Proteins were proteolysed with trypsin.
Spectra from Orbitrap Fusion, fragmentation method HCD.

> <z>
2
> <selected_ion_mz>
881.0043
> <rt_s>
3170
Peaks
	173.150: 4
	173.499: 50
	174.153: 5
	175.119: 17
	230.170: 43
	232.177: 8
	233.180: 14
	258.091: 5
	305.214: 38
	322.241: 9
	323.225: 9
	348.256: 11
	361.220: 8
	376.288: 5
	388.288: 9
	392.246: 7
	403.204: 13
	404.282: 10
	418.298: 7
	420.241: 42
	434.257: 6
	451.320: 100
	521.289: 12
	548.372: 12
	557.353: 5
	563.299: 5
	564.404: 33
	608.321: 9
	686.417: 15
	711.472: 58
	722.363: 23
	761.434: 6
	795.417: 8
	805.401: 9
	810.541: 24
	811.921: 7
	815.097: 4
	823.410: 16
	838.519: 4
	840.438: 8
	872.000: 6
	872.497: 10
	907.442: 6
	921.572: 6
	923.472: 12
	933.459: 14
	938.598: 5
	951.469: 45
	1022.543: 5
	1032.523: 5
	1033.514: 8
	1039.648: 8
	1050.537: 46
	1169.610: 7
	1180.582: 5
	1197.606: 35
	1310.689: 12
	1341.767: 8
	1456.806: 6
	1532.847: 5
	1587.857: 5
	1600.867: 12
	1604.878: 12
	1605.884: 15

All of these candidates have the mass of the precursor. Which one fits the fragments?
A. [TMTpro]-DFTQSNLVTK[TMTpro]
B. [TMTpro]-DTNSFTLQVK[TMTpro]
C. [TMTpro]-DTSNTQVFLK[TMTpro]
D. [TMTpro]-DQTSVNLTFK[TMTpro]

[TMTpro]-DTSNTQVFLK[TMTpro] (C). For the b and y ions, the match counts are 4 for A, 7 for B, 16 for C and 4 for D.

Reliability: near certain
Fragment ions:
305.21  cleaved tag
392.25  a1
420.24  b1
451.32  y1
521.29  b2
564.40  y2
608.32  b3
711.47  y3
722.36  b4
795.42  a5
805.40  b5-H2O
810.54  y4
823.41  b5
872.00  precursor-H2O++
872.50  precursor-NH3++
921.57  y5-NH3
923.47  a6
933.46  b6-H2O
938.60  y5
951.47  b6
1022.54  a7
1032.52  b7-H2O
1033.51  b7-NH3
1039.65  y6
1050.54  b7
1169.61  a8
1180.58  b8-NH3
1197.61  b8
1310.69  b9
1341.77  y9